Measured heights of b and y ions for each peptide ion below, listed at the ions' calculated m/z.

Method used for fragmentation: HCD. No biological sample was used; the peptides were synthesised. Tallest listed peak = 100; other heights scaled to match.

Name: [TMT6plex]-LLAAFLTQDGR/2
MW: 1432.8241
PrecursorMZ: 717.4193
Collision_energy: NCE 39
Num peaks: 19
175.119 10 y1
232.140 100 y2
343.254 50 b1
347.167 5 y3
456.338 33 b2
475.226 3 y4
527.375 30 b3
576.274 5 y5
598.413 38 b4
689.358 4 y6
745.481 35 b5
836.426 8 y7
858.565 14 b6
907.463 12 y8
959.613 5 b7
978.500 21 y9
1091.584 24 y10
1202.698 9 b9
1259.720 3 b10

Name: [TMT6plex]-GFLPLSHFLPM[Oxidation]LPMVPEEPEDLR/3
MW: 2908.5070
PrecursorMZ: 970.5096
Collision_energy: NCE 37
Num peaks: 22
175.119 13 y1
287.192 5 b1
288.203 94 y2
403.230 6 y3
434.260 18 b2
491.290 75 b7^2
547.344 63 b3
564.824 54 b8^2
621.366 33 b9^2
629.325 39 y5
644.397 5 b4
669.892 2 b10^2
743.410 6 b11^2
757.481 38 b5
844.513 100 b6
981.572 24 b7
984.463 52 y8
1128.640 17 b8
1241.724 12 b9
1311.625 36 y11
1424.709 5 y12
1668.797 3 y14

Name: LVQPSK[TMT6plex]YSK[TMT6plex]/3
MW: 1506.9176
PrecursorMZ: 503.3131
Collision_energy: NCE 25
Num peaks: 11
213.160 9 b2
341.218 11 b3
376.276 8 y1
463.308 7 y2
492.318 1 y4^2
523.316 1 b7^2
535.834 3 y5^2
584.361 100 y6^2
626.371 5 y3
648.390 21 y7^2
697.924 1 y8^2

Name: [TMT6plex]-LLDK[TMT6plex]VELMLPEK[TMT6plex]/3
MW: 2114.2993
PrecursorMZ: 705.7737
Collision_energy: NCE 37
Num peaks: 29
301.689 10 y3^2
343.254 14 b1
358.231 2 y4^2
376.276 25 y1
456.338 6 b2
464.815 10 b4^2
505.318 6 y2
514.349 15 b5^2
571.365 25 b3
578.871 63 b6^2
602.371 100 y3
635.413 58 b7^2
700.933 76 b8^2
715.455 22 y4
757.475 42 b9^2
772.978 28 y9^2
830.491 8 y10^2
846.496 15 y5
870.523 4 b11^2
887.033 12 y11^2
928.623 2 b4
959.580 11 y6
1027.692 2 b5
1088.622 7 y7
1156.734 3 b6
1187.691 3 y8
1269.818 6 b7
1400.859 7 b8
1513.943 5 b9

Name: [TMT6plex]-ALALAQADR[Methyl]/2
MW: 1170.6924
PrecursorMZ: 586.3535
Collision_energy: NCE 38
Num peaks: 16
189.135 100 y1
301.207 36 b1
304.162 3 y2
375.199 3 y3
414.291 26 b2
485.328 37 b3
503.257 3 y4
574.294 9 y5
598.413 39 b4
669.450 25 b5
687.378 9 y6
758.416 16 y7
797.508 11 b6
868.545 5 b7
871.500 14 y8
983.572 17 b8

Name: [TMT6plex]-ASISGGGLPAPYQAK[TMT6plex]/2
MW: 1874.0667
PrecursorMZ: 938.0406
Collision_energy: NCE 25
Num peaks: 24
301.207 9 b1
376.276 18 y1
388.239 9 b2
447.313 14 y2
501.323 23 b3
575.371 9 y3
588.355 14 b4
645.377 5 b5
702.398 5 b6
759.420 14 b7
835.488 45 y5
872.504 91 b8
906.525 9 y6
1003.577 100 y7
1040.594 36 b10
1116.661 5 y8
1173.683 5 y9
1230.704 5 y10
1287.726 9 y11
1300.710 5 b12
1374.758 18 y12
1428.768 5 b13
1499.806 9 b14
1574.874 5 y14

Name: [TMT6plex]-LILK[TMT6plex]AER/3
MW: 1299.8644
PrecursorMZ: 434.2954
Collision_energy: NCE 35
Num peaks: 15
175.119 100 y1
304.162 3 y2
343.254 30 b1
366.732 4 y4^2
375.199 7 y3
423.274 10 y5^2
456.338 33 b2
463.844 67 b4^2
479.816 28 y6^2
499.362 35 b5^2
563.884 55 b6^2
569.422 12 b3
732.457 3 y4
845.541 5 y5
958.625 5 y6

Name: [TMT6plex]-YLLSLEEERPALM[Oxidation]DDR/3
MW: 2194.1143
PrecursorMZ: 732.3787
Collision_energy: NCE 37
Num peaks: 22
175.119 64 y1
290.146 100 y2
393.234 24 b1
405.173 4 y3
417.195 2 y7^2
495.245 2 y8^2
506.318 22 b2
559.767 3 y9^2
619.402 19 b3
624.288 1 y10^2
681.877 13 b9^2
706.434 22 b4
730.403 2 b10^2
765.922 6 b11^2
819.518 9 b5
822.464 7 b12^2
833.382 5 y7
948.560 15 b6
953.495 6 b14^2
1011.009 3 b15^2
1077.603 11 b7
1206.646 6 b8

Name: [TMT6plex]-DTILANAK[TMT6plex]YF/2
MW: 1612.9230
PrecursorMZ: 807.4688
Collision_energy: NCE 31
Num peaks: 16
345.197 40 b1
446.245 36 b2
559.329 56 b3
643.398 100 b8^2
672.413 58 b4
686.407 23 y3
724.929 82 b9^2
743.450 40 b5
757.445 24 y4
857.493 30 b6
871.488 42 y5
928.530 25 b7
942.525 65 y6
1055.609 58 y7
1168.693 21 y8
1269.740 28 y9

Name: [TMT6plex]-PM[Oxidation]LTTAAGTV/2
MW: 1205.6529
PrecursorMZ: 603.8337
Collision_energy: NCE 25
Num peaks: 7
118.086 8 y1
219.134 28 y2
276.155 16 y3
789.438 27 b5
860.475 93 b6
931.512 100 b7
988.534 64 b8

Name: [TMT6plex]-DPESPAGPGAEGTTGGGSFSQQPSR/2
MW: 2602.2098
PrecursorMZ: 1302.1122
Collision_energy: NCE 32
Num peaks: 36
175.119 4 y1
345.197 100 b1
359.204 17 y3
442.250 2 b2
487.262 6 y4
571.292 27 b3
615.321 3 y5
658.325 34 b4
702.353 4 y6
755.377 2 b5
826.414 18 b6
849.421 2 y7
860.898 3 y18^2
883.436 16 b7
889.409 3 y19^2
936.453 2 y8
973.454 9 y21^2
993.475 2 y9
1016.970 4 y22^2
1037.510 2 b9
1050.496 3 y10
1107.518 6 y11
1108.547 6 b10
1130.017 15 y24^2
1208.565 4 y12
1237.590 8 b11
1294.611 1 b12
1309.613 2 y13
1366.635 9 y14
1395.659 2 b13
1495.677 3 y15
1496.707 2 b14
1566.714 1 y16
1720.789 3 y18
1777.810 3 y19
1945.900 3 y21

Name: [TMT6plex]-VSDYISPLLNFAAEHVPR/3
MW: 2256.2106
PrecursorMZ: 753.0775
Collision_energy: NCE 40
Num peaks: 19
175.119 26 y1
254.653 8 y4^2
272.172 43 y2
329.239 21 b1
371.240 14 y3
508.299 32 y4
531.298 93 b3
637.342 10 y5
694.361 100 b4
708.379 32 y6
779.416 44 y7
807.445 47 b5
894.477 59 b6
926.484 22 y8
1040.527 49 y9
1104.614 19 b8
1153.611 27 y10
1266.695 8 y11
1363.748 6 y12

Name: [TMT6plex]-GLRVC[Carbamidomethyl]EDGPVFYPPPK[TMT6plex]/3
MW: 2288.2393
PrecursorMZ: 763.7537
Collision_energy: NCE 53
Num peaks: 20
237.168 10 y2^2
278.692 10 b3^2
285.694 8 y3^2
287.192 20 b1
376.276 94 y1
400.276 18 b2
408.242 3 b5^2
472.763 5 b6^2
473.328 100 y2
530.276 35 b7^2
556.377 7 b3
558.787 11 b8^2
570.381 23 y3
607.313 8 b9^2
655.445 2 b4
667.434 3 y4
815.476 2 b5
944.518 4 b6
1059.545 15 b7
1116.567 7 b8

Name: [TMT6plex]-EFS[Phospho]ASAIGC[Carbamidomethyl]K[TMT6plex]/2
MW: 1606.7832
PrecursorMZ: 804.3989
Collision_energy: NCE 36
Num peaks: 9
359.213 100 b1
376.276 98 y1
506.281 24 b2
536.306 25 y2
593.328 79 y3
706.412 30 y4
777.449 14 y5
864.481 13 y6
935.518 18 y7